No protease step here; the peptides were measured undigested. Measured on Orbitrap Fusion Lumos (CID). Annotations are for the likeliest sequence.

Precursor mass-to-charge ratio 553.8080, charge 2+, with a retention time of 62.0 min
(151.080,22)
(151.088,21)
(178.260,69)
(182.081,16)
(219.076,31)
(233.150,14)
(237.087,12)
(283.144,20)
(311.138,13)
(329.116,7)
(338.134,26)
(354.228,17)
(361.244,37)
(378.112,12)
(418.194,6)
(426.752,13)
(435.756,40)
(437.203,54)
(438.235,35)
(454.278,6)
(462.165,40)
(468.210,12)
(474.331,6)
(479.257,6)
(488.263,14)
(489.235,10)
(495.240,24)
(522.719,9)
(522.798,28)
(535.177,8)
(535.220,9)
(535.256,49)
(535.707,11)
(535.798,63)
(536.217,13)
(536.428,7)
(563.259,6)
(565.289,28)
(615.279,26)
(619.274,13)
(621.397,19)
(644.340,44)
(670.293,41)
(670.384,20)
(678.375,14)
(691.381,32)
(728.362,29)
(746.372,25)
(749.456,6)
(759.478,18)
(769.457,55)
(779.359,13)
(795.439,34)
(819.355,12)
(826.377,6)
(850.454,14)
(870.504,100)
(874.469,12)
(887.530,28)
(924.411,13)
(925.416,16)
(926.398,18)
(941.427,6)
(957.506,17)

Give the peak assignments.
y2 +TL at 233.150 | y3 +K at 361.244 | y4 +L at 474.331 | y5 +F at 621.397 | y6 +Q at 749.456 | b6 at 746.372 | b7 +K at 874.469 | b8 2+ +T at 488.263 | b4-H2O at 468.210 | b5-H2O at 615.279 | b6-H2O at 728.362 | b8-H2O at 957.506 | b8-H2O 2+ at 479.257

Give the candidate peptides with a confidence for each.
EEVQFLKTL
Confidence: 85%
Close rivals: QEIDFLKTL (prob. 15%)

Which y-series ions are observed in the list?
y2, y3, y4, y5 and y6.

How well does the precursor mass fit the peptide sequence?
The calculated m/z comes out at 553.8082, for an error of -0.4 ppm.